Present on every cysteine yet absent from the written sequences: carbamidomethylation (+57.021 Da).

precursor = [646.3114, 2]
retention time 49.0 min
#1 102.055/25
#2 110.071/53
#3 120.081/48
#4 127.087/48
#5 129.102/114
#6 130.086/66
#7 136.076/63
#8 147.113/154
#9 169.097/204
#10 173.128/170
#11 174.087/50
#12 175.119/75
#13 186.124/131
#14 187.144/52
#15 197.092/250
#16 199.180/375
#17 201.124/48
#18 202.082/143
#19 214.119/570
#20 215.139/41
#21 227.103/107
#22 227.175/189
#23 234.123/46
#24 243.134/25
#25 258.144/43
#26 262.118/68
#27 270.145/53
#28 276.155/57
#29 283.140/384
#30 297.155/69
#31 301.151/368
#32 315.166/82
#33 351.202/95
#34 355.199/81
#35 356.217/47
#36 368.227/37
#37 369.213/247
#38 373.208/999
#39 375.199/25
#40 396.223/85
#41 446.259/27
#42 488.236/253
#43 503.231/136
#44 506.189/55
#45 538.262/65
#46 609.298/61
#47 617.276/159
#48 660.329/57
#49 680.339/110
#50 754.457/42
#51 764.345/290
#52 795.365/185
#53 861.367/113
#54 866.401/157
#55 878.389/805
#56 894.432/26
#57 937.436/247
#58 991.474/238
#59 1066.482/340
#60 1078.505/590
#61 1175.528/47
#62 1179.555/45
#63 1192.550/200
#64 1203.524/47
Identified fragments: 147.11 -> y1 | 276.16 -> y2 | 373.21 -> y3 | 488.24 -> y4 | 617.28 -> y5 | 764.35 -> y6 | 878.39 -> y7 | 991.47 -> y8 | 1078.51 -> y9 | 1192.55 -> y10 | 214.12 -> b2 | 301.15 -> b3 | 129.10 -> y1-H2O | 130.09 -> y1-NH3 | 258.14 -> y2-H2O | 355.20 -> y3-H2O | 861.37 -> y7-NH3 | 1175.53 -> y10-NH3 | 197.09 -> b2-NH3 | 283.14 -> b3-H2O | 396.22 -> b4-H2O | 186.12 -> a2 | 173.13 -> int(SI-CO) | 174.09 -> int(NS-CO) | 201.12 -> int(SI) | 202.08 -> int(NS) | 227.10 -> int(PE) | 234.12 -> int(NF-CO) | 262.12 -> int(NF) | 297.16 -> int(NSI-H2O) | 315.17 -> int(NSI) | 506.19 -> int(NFED) | 102.06 -> imm. E | 120.08 -> imm. F
Interpretation: VNSINFEDPEK - 0.99
Chemical formula: C56H86N14O21; Mass error: -0.7 ppm; Matched intensity: 69%; Backbone bonds with an ion: 10 of 10; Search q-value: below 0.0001; Residues whose order the peaks leave open: none
Likely also present: LLEAADAAYAER, 2+, precursor 646.83. Ions: 175.12 -> y1 | 227.18 -> b2 | 356.22 -> b3 | 375.20 -> y3 | 538.26 -> y4 | 609.30 -> y5 | 680.34 -> y6 | 795.37 -> y7 | 866.40 -> y8 | 937.44 -> y9 | 1066.48 -> y10

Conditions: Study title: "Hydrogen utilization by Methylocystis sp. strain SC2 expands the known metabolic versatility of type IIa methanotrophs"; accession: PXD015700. Sample: Methylocystis hydrogenophila. enzyme=trypsin. Recorded on Q Exactive.